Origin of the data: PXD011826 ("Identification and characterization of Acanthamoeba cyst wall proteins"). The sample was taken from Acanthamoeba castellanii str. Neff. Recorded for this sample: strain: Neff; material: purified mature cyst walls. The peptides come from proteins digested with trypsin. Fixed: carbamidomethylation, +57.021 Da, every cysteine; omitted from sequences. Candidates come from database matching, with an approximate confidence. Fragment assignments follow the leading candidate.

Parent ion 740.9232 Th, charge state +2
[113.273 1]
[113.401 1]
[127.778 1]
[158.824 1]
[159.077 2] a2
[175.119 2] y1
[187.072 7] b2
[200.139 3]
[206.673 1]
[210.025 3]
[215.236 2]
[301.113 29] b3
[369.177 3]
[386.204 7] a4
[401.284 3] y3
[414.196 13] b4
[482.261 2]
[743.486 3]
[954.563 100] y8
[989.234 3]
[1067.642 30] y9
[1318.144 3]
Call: DANILPDLLDILR (99%)
Molecular formula: C66H113N17O21; Precursor mass error: +1.5 ppm; Share of listed intensity explained: 87%; Cleavages seen: 6 of 12